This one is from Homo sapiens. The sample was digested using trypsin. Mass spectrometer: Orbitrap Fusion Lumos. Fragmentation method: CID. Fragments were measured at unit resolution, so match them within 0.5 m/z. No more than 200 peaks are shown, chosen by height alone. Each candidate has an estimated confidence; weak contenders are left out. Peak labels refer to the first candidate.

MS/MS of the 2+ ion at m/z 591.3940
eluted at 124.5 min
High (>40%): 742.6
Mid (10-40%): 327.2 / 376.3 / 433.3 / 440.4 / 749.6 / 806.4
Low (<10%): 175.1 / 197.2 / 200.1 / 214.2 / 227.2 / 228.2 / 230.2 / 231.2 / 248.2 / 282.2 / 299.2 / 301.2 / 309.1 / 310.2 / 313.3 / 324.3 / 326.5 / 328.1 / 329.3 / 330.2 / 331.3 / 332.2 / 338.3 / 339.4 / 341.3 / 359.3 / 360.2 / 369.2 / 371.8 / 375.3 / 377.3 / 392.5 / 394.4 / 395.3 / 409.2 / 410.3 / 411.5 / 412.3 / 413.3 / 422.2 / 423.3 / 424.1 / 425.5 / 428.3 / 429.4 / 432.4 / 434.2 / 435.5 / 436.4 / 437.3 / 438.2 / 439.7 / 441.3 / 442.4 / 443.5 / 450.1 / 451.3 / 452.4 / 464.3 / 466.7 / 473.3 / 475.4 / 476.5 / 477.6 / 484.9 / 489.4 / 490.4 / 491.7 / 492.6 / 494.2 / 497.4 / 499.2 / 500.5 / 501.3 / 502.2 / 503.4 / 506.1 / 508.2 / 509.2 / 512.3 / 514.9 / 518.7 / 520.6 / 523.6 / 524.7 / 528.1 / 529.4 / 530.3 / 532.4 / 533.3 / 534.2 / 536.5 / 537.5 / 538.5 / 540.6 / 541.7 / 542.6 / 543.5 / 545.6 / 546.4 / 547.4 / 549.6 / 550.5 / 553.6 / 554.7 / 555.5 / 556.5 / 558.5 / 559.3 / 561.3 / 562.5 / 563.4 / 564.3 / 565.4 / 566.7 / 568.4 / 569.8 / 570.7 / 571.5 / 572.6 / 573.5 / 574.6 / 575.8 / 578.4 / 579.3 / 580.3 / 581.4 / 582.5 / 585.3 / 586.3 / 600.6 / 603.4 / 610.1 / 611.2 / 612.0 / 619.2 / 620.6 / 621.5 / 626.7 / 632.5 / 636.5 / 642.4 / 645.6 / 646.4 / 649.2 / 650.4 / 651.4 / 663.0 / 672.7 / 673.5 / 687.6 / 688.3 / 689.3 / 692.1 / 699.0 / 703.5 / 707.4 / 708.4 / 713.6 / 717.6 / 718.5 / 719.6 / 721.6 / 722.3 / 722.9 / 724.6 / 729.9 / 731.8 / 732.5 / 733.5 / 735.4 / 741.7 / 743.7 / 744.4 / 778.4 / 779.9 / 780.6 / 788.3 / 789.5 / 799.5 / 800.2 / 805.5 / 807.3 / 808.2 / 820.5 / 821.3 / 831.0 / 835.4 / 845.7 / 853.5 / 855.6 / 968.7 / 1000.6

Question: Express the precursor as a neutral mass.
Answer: In daltons, 1180.773, from (m/z − 1.00728) × 2.

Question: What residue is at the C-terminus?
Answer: Residue: lysine (K).

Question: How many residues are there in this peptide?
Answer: Residues: 9.

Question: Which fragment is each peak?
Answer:
| m/z | ion |
|---|---|
| 214.2 | b2 |
| 327.2 | b3 |
| 371.8 | y5++ |
| 376.3 | y1 |
| 412.3 | a4 |
| 428.3 | y6++ |
| 433.3 | y2 |
| 434.2 | y2 M+1 |
| 440.4 | b4 |
| 441.3 | b4 M+1 |
| 546.4 | y3 |
| 582.5 | p-H2O++ |
| 636.5 | b6 |
| 742.6 | y5 |
| 743.7 | y5 M+1 |
| 749.6 | b7 |
| 806.4 | b8 |
| 807.3 | b8 M+1 |
| 855.6 | y6 |

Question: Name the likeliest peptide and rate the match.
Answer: VNIIPVIGK(tmt), 99%

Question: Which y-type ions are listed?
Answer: y1, y2, y3, y5 and y6.